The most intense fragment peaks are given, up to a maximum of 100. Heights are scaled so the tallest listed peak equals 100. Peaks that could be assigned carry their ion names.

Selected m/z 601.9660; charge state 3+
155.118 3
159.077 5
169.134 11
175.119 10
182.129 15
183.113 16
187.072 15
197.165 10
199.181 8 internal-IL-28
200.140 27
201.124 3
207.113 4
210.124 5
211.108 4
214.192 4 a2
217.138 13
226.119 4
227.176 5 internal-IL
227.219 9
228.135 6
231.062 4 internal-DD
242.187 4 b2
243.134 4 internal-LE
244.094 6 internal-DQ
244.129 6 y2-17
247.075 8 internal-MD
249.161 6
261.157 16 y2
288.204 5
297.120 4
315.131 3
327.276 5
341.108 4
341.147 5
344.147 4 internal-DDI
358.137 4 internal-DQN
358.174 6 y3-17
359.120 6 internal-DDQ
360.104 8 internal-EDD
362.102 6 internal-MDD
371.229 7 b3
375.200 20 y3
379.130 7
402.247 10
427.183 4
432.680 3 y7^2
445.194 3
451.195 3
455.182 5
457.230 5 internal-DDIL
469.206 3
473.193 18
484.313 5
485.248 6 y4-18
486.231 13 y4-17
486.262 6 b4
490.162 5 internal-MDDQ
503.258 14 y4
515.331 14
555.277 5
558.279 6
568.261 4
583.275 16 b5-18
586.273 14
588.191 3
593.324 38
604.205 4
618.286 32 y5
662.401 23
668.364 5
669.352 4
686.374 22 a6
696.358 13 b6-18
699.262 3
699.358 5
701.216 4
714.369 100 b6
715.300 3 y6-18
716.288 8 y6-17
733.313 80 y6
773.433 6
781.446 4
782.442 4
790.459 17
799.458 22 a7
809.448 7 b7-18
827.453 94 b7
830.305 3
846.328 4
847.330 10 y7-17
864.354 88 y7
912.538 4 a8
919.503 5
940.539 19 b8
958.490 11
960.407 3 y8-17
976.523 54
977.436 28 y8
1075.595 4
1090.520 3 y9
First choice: KLEDDILIMDDQNNK (99%)
Modified residues: none
Elemental formula: C75H126N20O29S
Mass error: +2.3 ppm
Explained intensity: 60%
Backbone bonds with an ion: 11 of 14
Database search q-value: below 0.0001
Species: Danio rerio
Probably mixed in: QVGEQFLNIR (2+, m/z 602.33): y1 175.119, b2 228.135, y2 288.204, y3 402.247, y4 515.331, y5 662.401, y6 790.459, y7 919.503, y8 976.523, y9 1075.595

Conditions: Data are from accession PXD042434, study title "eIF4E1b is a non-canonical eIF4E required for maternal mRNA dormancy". The sample was sourced from Danio rerio. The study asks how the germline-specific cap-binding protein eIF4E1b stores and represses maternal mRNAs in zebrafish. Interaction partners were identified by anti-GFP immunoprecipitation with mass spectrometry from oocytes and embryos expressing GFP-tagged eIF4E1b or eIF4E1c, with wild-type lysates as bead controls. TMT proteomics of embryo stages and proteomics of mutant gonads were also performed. The peptides result from digestion with trypsin. Fragmentation by HCD.